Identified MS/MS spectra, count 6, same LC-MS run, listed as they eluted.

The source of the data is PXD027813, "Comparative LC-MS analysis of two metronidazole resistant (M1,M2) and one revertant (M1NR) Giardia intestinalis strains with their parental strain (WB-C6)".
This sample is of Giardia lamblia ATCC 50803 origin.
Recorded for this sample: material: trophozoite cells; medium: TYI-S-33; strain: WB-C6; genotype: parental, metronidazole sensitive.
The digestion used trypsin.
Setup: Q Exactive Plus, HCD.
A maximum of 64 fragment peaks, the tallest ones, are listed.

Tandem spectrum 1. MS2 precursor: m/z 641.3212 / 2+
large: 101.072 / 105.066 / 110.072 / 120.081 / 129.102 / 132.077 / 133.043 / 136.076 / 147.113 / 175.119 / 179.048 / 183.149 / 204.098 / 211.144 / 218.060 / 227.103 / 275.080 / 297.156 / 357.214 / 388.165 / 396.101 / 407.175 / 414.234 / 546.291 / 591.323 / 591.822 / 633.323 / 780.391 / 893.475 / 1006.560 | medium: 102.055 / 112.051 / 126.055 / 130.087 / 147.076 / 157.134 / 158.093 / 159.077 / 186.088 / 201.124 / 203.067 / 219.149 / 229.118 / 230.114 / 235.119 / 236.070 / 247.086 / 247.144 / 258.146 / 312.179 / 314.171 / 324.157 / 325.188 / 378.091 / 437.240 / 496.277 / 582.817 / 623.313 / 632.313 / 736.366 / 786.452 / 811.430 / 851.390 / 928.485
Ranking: {"NC[Carbamidomethyl]IIFSPHHR via the M+1 peak": "firm"}
Modified residues: carbamidomethylation on C2 | Elemental formula: C56H85N19O14S | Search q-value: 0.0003
Fragment annotation: b2 (275.08) | y7 (893.48) | y6 (780.39) | b3 (388.17) | imm. C(cam) (133.04) | y1 (175.12) | y5 (633.32) | y8 (1006.56) | y4 (546.29) | imm. H (110.07) | imm. F (120.08) | y2 (312.18) | y1-NH3 (158.09) | a2 (247.09) | parent-NH3^2 (632.31)

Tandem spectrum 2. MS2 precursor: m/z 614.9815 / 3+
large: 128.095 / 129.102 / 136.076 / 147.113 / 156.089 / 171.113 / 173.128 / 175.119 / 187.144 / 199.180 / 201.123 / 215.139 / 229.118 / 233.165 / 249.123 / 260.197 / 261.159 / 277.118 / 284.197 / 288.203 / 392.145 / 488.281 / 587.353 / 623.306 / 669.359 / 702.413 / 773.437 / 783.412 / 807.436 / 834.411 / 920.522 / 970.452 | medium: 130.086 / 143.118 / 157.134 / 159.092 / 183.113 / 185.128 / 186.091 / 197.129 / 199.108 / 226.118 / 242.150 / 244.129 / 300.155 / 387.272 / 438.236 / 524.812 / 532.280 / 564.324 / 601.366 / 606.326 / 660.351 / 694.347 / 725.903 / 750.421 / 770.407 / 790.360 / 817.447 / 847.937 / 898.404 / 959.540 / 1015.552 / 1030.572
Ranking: {"FEDISSDKLGYAEIVR via the M+1 peak": "firm"}
Modified residues: none | Elemental formula: C82H128N20O28 | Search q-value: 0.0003
Fragment annotation: y7 (807.44) | a2 (249.12) | y14^2 (783.41) | b2 (277.12) | b3 (392.15) | b15^2 (834.41) | y12^2 (669.36) | imm. Y (136.08) | y8 (920.52) | y1 (175.12) | y5 (587.35) | y12-H2O^2 (660.35) | y13^2 (725.90) | y15^2 (847.94) | y6 (750.42) | y3 (387.27) | y9^2 (524.81)

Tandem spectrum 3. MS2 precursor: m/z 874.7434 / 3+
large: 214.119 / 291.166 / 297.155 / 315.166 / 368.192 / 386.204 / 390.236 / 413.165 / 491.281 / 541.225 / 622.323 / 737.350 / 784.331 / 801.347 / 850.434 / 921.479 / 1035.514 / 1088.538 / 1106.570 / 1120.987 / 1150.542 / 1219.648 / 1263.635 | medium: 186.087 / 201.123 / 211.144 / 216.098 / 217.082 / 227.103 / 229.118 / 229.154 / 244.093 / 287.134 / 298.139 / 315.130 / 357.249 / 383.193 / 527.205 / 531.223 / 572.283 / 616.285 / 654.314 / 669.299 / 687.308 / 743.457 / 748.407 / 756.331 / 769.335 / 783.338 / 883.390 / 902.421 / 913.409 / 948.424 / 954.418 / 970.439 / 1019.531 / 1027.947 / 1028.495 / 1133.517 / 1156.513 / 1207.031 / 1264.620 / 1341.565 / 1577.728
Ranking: {"VNTAWDNP[Oxidation]EADQIDNALDMTVGSK via the M+2 peak": "good"}
Modified residues: oxidation on P8 | Elemental formula: C109H170N30O43S
Fragment annotation: y11 (1150.54) | y8 (850.43) | y7 (737.35) | y3 (291.17) | y10 (1035.51) | b2 (214.12) | b3 (315.17) | y6 (622.32) | y9 (921.48) | y12 (1263.64) | y4 (390.24) | b7 (801.35) | y5 (491.28) | b7-NH3 (784.33) | b4-H2O (368.19) | b4 (386.20) | b3-H2O (297.16) | y11-NH3 (1133.52) | b5 (572.28) | int DQ (244.09) | b3-NH3 (298.14) | b6 (687.31) | b7-H2O (783.34) | int NA (186.09) | int TV (201.12) | int NT (216.10) | int NTA (287.13) | int ADQ (315.13) | b6-H2O (669.30) | int ID (229.12)

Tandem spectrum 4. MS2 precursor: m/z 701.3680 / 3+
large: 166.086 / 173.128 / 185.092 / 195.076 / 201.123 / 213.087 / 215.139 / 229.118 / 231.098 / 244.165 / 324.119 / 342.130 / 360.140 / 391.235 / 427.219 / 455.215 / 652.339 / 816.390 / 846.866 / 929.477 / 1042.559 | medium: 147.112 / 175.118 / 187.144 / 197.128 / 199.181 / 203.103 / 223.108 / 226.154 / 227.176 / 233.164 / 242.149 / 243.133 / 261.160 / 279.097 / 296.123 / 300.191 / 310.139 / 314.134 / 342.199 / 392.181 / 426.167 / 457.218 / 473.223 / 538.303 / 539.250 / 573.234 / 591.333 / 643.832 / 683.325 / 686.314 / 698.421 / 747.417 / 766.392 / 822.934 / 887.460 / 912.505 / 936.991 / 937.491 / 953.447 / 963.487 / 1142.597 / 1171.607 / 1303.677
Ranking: {"DIVELLDPTDKDGVTALMR via the M+1 peak": "good"}
Modified residues: none | Elemental formula: C90H153N23O32S | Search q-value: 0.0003
Fragment annotation: a2 (201.12) | b2 (229.12) | y12^2 (652.34) | y5 (591.33) | y7 (747.42) | y16^2 (887.46) | y17^2 13C (937.49) | y12 (1303.68) | y15^2 (822.93) | y17^2 (936.99) | y14^2 (766.39) | y1 (175.12) | a3 (300.19) | y12-NH3^2 (643.83)

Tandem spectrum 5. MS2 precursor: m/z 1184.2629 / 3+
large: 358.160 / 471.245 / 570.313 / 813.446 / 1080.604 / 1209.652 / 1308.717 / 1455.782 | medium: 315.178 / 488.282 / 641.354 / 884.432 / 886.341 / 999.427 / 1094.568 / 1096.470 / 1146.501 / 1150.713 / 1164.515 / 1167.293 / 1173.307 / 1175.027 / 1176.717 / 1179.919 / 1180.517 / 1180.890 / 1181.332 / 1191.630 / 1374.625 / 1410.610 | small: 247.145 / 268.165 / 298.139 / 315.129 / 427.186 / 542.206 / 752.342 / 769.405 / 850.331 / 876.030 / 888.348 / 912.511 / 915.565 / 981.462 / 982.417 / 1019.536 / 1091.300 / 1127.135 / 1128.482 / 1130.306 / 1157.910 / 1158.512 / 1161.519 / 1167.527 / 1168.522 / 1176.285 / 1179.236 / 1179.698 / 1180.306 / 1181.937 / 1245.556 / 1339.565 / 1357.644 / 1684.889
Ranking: {"DIELVAQDPLPAEEDTQDIFVEPAVPVEALER via the M+3 peak": "good"}
Modified residues: none | Elemental formula: C157H247N37O56 | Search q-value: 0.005
Fragment annotation: y10 (1080.60) | y7 (813.45) | y11 (1209.65) | b4 (471.25) | y13 (1455.78) | b3 (358.16) | b5 (570.31) | y12 (1308.72) | b6 (641.35) | b8 (884.43) | b10 (1094.57) | b11 (1191.63) | y4 (488.28) | int PAV (268.17) | int FV (247.15) | y8 (912.51) | b7 (769.41) | int PAE (298.14) | int AQD (315.13) | int PAEED (542.21)

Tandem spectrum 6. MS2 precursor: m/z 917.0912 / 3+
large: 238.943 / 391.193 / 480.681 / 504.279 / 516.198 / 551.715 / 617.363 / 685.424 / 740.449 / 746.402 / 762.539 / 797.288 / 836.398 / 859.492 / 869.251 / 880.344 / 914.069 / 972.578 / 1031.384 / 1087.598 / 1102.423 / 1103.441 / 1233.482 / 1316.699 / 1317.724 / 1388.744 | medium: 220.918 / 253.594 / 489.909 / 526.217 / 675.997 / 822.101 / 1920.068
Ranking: {"HC[Carbamidomethyl]DEPSAYAAMQATQDLIEIITDR via the M+1 peak": "firm"}
Modified residues: carbamidomethylation on C2 | Elemental formula: C115H182N32O42S2 | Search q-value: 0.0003
Fragment annotation: b9^2 (516.20) | y9 (1087.60) | y4 (504.28) | y6 (746.40) | y3 (391.19) | y7 (859.49) | b11 (1233.48) | y11 (1316.70) | b10 (1102.42) | b7 (797.29) | b9 (1031.38) | y5 (617.36) | b16-NH3^2 (880.34) | b8^2 (480.68) | y8 (972.58) | b10^2 (551.72)